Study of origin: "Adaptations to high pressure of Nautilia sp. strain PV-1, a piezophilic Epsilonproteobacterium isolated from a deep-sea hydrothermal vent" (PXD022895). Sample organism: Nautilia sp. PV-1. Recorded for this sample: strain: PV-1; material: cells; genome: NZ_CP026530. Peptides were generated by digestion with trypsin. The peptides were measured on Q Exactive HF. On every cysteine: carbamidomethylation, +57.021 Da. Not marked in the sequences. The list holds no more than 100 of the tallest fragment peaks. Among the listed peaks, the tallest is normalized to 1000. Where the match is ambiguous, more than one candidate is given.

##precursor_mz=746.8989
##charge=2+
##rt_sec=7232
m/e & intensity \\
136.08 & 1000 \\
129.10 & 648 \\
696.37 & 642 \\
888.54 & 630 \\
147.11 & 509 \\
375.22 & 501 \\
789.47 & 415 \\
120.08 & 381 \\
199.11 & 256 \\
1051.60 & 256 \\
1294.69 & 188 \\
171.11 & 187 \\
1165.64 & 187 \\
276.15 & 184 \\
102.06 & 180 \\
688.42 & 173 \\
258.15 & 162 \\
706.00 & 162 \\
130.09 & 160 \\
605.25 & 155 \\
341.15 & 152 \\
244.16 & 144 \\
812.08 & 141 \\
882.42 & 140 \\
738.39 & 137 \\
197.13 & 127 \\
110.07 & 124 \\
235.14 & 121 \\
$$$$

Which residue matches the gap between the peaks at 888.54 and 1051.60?
Difference 163.06, in line with tyrosine (Y) (residue mass 163.06).

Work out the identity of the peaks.
* 147.11 = y(1) +K
* 276.15 = y(2) +E
* 375.22 = y(3) +V
* 688.42 = y(6) +SII
* 789.47 = y(7) +T
* 888.54 = y(8) +V
* 1051.60 = y(9) +Y
* 1165.64 = y(10) +N
* 1294.69 = y(11) +E
* 696.37 = y(12)²⁺ +P
* 199.11 = b(2) +TP
* 605.25 = b(5) +ENY
* 129.10 = y(1)-H2O
* 130.09 = y(1)-NH3
* 258.15 = y(2)-H2O
* 171.11 = a(2)
* 738.39 = precursor-NH3²⁺
* 341.15 = int. PEN
* 102.06 = Imm-E
* 136.08 = Imm-Y

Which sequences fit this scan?
TPENYVTSIIVEK, firm